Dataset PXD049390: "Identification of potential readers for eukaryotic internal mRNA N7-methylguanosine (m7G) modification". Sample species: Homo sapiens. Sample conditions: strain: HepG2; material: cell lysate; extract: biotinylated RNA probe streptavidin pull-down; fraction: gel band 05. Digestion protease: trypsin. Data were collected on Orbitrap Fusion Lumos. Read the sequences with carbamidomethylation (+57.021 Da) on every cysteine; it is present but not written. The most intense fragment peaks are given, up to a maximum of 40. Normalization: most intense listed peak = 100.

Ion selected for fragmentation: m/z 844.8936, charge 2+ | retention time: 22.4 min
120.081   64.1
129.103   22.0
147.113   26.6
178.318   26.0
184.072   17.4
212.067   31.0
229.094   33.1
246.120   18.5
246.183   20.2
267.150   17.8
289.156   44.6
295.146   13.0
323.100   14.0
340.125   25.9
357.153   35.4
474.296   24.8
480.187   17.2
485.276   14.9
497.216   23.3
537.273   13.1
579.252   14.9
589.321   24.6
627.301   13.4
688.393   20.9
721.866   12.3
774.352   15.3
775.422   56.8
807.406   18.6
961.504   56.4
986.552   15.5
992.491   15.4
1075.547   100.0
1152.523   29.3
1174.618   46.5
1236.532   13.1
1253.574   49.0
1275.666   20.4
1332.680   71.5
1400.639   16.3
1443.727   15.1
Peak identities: 147.113 y1+ +K; 807.406 y7+; 992.491 y9+ +NA; 1152.523 y10+ +C; 1253.574 y11+ +T; 1400.639 y12+ +F; 774.352 y13++ +F; 289.156 b2+ +(+42.01)-VF; 537.273 b4+ +FT; 129.103 y1-H2O+; 1236.532 y11-NH3+; 120.081 imm. F
Leading candidate: (+42.01)-VFFTCNACGESVKK
Certainty: confident
Mods: acetylation on the N-terminus
Precursor error: +1.7 ppm
Intensity explained: 29%
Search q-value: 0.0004
Protein's organism: Homo sapiens
Observed mass: 1687.773 Da
Residues the ladder does not order: N6-A7, C8-K13